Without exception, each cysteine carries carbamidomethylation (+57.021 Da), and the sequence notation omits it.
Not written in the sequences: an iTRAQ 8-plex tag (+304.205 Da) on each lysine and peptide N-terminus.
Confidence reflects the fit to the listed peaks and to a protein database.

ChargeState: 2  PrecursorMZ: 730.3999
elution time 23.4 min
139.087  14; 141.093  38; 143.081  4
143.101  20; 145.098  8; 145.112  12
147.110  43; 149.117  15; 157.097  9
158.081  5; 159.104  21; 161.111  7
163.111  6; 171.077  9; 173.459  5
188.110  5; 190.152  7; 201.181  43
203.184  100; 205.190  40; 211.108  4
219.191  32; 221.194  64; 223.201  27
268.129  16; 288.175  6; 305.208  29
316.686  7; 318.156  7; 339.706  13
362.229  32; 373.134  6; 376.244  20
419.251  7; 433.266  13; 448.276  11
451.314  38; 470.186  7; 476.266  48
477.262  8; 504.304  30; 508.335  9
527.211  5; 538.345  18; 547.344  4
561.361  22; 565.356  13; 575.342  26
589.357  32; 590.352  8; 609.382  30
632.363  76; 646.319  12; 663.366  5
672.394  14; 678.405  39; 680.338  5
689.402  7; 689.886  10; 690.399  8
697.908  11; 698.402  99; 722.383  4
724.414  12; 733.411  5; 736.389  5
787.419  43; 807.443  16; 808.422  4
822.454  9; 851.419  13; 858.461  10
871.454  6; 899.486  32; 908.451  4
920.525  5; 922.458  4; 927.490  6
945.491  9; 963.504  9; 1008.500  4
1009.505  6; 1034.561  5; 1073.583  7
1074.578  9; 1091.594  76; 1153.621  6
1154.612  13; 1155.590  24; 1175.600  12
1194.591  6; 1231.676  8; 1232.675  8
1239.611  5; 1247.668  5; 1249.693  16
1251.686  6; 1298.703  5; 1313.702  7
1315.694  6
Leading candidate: GNLM(+15.99)DASK (prob. 80%); something unlisted (prob. 20%)
Fragment matches: 451.314 y1, 538.345 y2, 609.382 y3, 724.414 y4, 871.454 y5, 362.229 b1, 476.266 b2, 589.357 b3, 736.389 b4, 851.419 b5, 922.458 b6, 1009.505 b7, 807.443 y5-64, 920.525 y6-64, 672.394 b4-64, 787.419 b5-64, 858.461 b6-64, 945.491 b7-64, 448.276 a2, 561.361 a3, 698.402 prec-64(2+)

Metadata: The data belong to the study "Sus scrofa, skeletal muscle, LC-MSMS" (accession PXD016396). Organism(s): Sus scrofa domesticus. The sample: run type: fraction series; strain: Duroc x Landrace x Large White crossbred; material: longissimus dorsi skeletal muscle; multiplexed diets: control (1.31% lysine), lysine deficiency (0.83% lysine), lysine rescue, pooled reference; fraction: 8. Enzyme: trypsin. Fragmentation by HCD; spectra measured on Orbitrap Fusion.